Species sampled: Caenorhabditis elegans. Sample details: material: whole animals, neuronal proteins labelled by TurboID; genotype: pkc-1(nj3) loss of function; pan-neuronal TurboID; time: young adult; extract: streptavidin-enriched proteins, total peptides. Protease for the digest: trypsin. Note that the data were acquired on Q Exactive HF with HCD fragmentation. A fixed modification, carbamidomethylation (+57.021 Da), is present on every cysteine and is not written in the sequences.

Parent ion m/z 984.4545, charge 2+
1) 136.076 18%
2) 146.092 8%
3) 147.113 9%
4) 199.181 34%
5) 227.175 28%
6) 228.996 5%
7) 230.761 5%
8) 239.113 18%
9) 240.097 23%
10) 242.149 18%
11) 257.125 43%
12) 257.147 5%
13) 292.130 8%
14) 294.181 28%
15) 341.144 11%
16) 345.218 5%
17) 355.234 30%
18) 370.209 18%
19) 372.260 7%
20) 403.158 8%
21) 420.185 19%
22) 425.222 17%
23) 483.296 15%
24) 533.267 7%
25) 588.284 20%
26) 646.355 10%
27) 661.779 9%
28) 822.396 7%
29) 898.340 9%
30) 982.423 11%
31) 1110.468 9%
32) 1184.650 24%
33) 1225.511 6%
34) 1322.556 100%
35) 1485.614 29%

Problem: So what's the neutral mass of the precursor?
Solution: 1966.894 Da, i.e. (m/z − 1.00728) × 2.

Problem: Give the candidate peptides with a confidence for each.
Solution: ILQQYPDQCSFYMFK
Confidence in the match: 0.99

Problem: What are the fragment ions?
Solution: y10 = 1322.556 | int. QQ = 257.125 | a2 = 199.181 | b3 = 355.234 | y11 = 1485.614 | y2 = 294.181 | b2 = 227.175 | y4 = 588.284 | int. QQY = 420.185 | int. LQ = 242.149 | immonium Y = 136.076 | int. LQQ = 370.209 | y3 = 425.222 | b4 = 483.296 | int. PDQ = 341.144 | y7 = 982.423 | b5 = 646.355 | y8 = 1110.468 | y1 = 147.113 | y10(2+) = 661.779 | int. QY = 292.130 | y9 = 1225.511

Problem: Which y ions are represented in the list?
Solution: y1, y2, y3, y4, y7, y8, y9, y10 and y11.

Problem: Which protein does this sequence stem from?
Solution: Lipid droplet localized protein (ldp-1, Q9GZE9), residues 302 to 316.

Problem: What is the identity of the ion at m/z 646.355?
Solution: Peak at m/z 646.355, assigned b5: the first 5 residues (ILQQY), charge 1+.

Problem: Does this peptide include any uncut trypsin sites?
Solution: No site was missed.